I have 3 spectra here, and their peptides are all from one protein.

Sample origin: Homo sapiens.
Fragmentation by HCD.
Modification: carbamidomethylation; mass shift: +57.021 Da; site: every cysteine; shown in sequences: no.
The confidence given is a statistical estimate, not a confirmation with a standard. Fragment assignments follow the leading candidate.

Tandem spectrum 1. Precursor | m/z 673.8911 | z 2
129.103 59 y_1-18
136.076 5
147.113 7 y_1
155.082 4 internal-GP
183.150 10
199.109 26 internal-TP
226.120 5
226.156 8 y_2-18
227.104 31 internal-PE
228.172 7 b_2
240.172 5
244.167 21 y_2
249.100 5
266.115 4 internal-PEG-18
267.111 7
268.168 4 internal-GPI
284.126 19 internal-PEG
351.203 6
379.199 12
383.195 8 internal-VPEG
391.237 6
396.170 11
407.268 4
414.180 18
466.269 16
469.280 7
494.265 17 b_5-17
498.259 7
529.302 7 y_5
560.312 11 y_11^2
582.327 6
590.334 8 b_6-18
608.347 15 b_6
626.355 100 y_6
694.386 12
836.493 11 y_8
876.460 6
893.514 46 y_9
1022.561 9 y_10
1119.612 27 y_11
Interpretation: KVPEGPIPPSTPK
Probability: 99%
Next best: nothing close

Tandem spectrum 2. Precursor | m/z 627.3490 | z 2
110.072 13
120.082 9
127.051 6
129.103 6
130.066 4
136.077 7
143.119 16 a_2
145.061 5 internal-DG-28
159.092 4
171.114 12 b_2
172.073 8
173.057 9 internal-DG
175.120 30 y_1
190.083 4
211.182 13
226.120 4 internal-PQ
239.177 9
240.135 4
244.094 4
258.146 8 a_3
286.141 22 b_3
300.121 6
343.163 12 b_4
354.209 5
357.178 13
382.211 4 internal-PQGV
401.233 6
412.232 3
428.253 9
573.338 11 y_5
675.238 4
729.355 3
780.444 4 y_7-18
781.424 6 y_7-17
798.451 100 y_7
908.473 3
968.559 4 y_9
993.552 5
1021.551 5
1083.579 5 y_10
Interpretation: AVDGIPQGVLER
Probability: 99%
Next best: nothing close

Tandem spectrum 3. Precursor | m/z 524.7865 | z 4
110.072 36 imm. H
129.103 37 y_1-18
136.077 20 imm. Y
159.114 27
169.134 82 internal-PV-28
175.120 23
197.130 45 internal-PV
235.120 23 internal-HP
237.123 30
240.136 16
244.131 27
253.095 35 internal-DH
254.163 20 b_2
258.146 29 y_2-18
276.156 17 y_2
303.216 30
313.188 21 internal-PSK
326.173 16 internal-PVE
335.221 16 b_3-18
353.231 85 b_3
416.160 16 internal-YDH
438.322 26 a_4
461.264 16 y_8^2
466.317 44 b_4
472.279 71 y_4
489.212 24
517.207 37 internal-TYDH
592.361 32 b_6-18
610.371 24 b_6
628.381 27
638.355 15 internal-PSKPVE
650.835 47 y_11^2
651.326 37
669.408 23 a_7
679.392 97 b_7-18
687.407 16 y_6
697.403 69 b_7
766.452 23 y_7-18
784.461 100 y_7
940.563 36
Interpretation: RPVIGSSVTYDHPSKPVEK
Probability: 99%
Next best: nothing close

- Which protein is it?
  Beta-galactosidase (GLB1, P16278).

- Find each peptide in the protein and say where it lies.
  KVPEGPIPPSTPK (359-371), AVDGIPQGVLER (446-457), RPVIGSSVTYDHPSKPVEK (641-659).

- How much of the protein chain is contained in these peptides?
  6% of the protein: 44 of 677 residues.